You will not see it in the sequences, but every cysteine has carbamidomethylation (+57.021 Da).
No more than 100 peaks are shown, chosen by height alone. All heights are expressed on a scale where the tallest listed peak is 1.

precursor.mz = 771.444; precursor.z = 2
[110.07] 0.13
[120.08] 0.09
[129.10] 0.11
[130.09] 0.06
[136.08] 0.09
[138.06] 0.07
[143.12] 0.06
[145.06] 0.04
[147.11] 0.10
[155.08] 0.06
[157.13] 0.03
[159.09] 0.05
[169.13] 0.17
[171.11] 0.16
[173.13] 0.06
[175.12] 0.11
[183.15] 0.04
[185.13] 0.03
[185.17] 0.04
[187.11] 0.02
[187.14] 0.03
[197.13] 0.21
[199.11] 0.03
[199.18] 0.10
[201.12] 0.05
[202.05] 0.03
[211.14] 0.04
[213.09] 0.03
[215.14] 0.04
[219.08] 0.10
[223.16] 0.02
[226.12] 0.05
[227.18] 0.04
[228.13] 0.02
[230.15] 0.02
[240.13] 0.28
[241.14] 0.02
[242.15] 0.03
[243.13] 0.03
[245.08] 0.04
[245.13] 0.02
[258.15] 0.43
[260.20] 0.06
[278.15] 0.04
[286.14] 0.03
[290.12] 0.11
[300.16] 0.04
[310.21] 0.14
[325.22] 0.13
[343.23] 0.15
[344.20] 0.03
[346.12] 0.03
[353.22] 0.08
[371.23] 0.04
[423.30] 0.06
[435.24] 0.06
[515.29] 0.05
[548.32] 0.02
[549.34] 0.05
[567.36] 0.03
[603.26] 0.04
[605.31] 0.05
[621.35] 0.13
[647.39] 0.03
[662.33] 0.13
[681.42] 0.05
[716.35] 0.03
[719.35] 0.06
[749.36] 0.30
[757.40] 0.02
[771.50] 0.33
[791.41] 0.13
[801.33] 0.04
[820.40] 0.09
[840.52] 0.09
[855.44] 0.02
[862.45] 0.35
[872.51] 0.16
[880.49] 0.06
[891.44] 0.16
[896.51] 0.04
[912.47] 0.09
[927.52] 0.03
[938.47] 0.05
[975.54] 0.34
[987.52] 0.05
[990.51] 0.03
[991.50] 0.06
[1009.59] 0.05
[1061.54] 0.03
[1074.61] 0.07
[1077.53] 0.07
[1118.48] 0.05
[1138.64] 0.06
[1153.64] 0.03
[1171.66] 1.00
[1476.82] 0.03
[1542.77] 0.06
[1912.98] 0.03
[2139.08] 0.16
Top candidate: LGSLPVILSGSEELK
Conf.: 0.99
Matched intensity: 56%
Backbone bonds with an ion: 12 of 14
Protein's organism: Streptomyces rimosus
Neutral mass: 1540.873 Da
Peak identities: 147.11 = y1 | 260.20 = y2 | 605.31 = y5 | 662.33 = y6 | 749.36 = y7 | 862.45 = y8 | 975.54 = y9 | 1074.61 = y10 | 1171.66 = y11 | 171.11 = b2 | 258.15 = b3 | 371.23 = b4 | 567.36 = b6 | 1153.64 = b12 | 129.10 = y1-H2O | 130.09 = y1-NH3 | 240.13 = b3-H2O | 353.22 = b4-H2O | 549.34 = b6-H2O | 143.12 = a2 | 230.15 = a3 | 343.23 = a4 | 145.06 = internal GS | 169.13 = internal PV-CO | 173.13 = internal SL-CO | 183.15 = internal LP-CO | 197.13 = internal PV | 199.18 = internal IL-CO | 201.12 = internal SL | 211.14 = internal LP | 215.14 = internal EL-CO | 227.18 = internal IL | 243.13 = internal EL | 310.21 = internal LPV | 346.12 = internal SEE | 423.30 = internal LPVI | 241.14 = b3-H2O isotope

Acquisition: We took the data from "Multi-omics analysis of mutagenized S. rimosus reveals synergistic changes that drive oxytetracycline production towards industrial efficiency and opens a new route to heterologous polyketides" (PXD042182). The origin of the sample is Streptomyces rimosus subsp. rimosus. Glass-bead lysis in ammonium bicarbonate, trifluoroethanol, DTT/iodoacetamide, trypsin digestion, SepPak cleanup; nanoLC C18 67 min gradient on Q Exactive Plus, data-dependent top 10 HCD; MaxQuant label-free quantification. Sample conditions: material: cells. Proteolysis was carried out with trypsin. The peak lists were processed by MaxQuant, which moves fragments of known charge to their 1+ m/z.